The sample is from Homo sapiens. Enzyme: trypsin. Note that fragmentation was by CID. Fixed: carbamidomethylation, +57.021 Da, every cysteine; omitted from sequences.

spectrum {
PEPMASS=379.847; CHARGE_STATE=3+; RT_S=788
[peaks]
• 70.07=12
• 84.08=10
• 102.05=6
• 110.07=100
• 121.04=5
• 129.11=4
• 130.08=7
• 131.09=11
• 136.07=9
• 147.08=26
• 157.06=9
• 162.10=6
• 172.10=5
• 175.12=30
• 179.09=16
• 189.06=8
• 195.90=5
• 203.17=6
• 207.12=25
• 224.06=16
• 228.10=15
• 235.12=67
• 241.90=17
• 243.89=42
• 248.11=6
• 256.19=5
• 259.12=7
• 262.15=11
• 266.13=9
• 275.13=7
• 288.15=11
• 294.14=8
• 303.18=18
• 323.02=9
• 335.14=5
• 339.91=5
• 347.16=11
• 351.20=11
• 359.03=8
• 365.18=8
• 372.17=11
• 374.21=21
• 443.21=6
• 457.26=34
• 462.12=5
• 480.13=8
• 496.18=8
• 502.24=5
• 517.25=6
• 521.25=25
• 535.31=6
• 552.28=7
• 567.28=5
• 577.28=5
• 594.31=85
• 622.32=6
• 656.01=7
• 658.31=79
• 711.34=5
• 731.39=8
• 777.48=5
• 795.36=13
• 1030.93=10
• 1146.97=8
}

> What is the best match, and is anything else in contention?
* SSAPHHM[Oxidation]AQR | 99%

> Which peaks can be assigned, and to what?
110.07 -> H immonium | 594.31 -> y5-CH4SO | 658.31 -> y5 | 457.26 -> y4-CH4SO | 175.12 -> y1 | 147.08 -> a2 | 521.25 -> y4 | 374.21 -> y3 | 303.18 -> y2 | 228.10 -> b3-H2O | 795.36 -> y6 | 70.07 -> P immonium

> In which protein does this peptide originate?
Ankyrin repeat domain-containing protein 55 (ANKRD55, Q3KP44), residues 460 to 469.

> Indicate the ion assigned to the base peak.
m/z 110.07 is identified as H immonium, representing the immonium ion of histidine.